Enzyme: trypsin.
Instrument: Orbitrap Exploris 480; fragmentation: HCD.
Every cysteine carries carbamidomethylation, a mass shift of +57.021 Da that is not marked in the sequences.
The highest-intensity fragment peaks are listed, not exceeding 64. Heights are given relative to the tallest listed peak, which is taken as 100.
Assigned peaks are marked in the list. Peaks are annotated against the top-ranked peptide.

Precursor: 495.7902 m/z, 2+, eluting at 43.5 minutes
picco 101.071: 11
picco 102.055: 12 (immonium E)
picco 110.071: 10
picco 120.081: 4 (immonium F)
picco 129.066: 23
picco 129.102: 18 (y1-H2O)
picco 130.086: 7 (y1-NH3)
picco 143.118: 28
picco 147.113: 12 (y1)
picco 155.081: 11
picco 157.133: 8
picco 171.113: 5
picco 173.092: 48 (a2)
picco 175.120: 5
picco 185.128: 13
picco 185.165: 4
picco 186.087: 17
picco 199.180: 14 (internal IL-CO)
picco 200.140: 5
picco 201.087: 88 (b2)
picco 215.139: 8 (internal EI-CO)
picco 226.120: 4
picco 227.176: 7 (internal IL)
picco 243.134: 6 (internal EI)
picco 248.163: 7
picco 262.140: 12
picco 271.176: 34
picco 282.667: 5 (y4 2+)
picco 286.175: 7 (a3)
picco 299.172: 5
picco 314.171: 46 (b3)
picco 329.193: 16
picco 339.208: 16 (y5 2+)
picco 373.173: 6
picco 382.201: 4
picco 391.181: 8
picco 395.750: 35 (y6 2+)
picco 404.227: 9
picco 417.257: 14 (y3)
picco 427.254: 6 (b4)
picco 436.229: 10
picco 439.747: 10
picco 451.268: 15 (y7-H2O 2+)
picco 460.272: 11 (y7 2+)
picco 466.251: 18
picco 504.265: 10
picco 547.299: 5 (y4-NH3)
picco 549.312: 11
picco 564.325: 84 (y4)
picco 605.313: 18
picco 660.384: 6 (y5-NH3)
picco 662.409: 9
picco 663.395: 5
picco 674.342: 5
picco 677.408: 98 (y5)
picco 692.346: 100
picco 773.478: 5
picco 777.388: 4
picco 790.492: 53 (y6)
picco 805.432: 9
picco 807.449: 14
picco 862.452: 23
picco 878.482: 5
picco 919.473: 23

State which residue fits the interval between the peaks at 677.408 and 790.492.
Observed 113.084, residue mass 113.084, matched to leucine or isoleucine (L/I).

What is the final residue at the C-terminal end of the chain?
That is lysine (K).

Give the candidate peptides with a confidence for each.
AEILFNRK
Assignment confidence: very strong, 99%
Could also be: none
Likely interfering peptide: AGGISTLEDK/2 at m/z 495.76, with 129.066 = b2 | 186.087 = b3 | 262.140 = y2 | 299.172 = b4 | 391.181 = y3 | 504.265 = y4 | 605.313 = y5 | 692.346 = y6 | 805.432 = y7 | 862.452 = y8 | 919.473 = y9